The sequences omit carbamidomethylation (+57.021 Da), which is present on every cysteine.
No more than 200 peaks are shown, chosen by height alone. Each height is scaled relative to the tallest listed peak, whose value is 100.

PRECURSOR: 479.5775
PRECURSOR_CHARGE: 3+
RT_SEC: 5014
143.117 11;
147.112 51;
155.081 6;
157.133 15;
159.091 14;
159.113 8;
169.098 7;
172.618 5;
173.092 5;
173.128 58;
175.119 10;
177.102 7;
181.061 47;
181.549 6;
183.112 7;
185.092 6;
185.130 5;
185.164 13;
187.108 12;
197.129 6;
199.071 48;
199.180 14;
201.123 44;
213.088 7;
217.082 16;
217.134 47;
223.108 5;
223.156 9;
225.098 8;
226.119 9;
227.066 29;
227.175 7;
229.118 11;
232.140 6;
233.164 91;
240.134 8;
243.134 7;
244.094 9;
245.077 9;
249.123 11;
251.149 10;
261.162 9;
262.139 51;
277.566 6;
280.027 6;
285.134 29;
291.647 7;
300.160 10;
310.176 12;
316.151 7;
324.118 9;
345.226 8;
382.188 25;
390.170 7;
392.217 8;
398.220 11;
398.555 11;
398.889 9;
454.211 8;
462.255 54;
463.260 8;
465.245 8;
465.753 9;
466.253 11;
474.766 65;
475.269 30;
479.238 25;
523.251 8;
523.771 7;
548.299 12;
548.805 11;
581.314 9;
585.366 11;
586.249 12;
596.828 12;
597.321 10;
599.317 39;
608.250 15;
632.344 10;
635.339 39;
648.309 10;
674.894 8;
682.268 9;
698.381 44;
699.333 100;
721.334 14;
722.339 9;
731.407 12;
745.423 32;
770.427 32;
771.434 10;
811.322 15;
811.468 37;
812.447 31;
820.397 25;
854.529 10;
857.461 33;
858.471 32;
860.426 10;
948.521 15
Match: EDPFHIVHSIDK
How sure: more likely than not
Lower-ranked matches: EDPFHLVHSIDK, less likely
The I/L forms fit the peaks equally well.
Measured neutral mass: 1435.711 Da
Assignments under the best match:
- 147.11: y1+
- 217.08: a2+
- 227.07: b2-H2O+
- 245.08: b2+
- 262.14: y2+
- 291.65: y5-NH3++
- 300.16: y5++
- 316.15: internal-SID
- 324.12: b3-H2O+
- 382.19: internal-PFH
- 398.22: y10+++
- 398.56: y10+++ iso1
- 398.89: y10+++ iso2
- 462.26: y4+
- 463.26: y4+ iso1
- 466.25: y8-NH3++
- 474.77: y8++
- 475.27: y8++ iso1
- 548.30: y9++
- 548.81: y9++ iso1
- 596.83: y10++
- 599.32: y5+
- 608.25: b5-H2O+
- 698.38: y6+
- 721.33: b6-H2O+
- 722.34: b6-H2O+ iso1
- 811.47: y7+
- 820.40: b7-H2O+
- 948.52: y8+

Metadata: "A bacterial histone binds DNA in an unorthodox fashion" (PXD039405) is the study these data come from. The proteins had been digested by trypsin. The fragments were produced by HCD.